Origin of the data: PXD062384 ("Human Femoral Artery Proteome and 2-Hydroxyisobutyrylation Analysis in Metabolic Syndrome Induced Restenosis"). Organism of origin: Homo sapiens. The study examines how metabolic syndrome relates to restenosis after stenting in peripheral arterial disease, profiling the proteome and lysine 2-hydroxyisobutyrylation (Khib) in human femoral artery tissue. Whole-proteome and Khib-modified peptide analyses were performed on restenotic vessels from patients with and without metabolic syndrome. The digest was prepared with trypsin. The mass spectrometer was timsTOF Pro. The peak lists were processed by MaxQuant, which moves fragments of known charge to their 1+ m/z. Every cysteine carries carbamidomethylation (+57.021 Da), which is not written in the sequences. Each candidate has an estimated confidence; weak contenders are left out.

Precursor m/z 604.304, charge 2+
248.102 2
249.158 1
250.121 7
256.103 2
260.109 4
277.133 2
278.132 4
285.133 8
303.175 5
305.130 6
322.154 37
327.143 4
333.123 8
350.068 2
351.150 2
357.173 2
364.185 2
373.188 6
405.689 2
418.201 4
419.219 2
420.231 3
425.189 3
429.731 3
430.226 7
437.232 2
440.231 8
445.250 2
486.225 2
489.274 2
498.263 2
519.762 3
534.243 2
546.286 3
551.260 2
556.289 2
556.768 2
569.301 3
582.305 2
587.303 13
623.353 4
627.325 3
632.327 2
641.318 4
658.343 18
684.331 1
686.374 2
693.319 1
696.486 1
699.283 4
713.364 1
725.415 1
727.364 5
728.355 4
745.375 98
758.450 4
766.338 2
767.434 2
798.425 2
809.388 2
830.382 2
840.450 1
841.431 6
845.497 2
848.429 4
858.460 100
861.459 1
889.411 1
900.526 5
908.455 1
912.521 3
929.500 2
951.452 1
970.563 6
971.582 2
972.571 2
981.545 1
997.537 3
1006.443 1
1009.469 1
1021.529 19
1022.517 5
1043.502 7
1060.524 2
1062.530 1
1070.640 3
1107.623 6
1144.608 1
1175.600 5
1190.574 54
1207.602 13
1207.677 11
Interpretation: WYLSAFHAGR (prob. 99%)
Formula: C58H78N16O13
Matched intensity: 57%
Bonds covered: 7 of 9
From protein: Oxysterol-binding protein-related protein 9 (OSBPL9, Q96SU4)
Residues: 436-445
Organism: Homo sapiens
Peaks accounted for: internal FH 285.133, y3 303.175, a2 322.154, y7-H2O++ 364.185, y7++ 373.188, y8++ 429.731, y4 440.231, y5 587.303, y6-NH3 641.318, y6 658.343, y7-H2O 727.364, y7-NH3 728.355, y7 745.375, y8-H2O 840.450, y8-NH3 841.431, y8 858.460, y9 1021.529, precursor 1207.602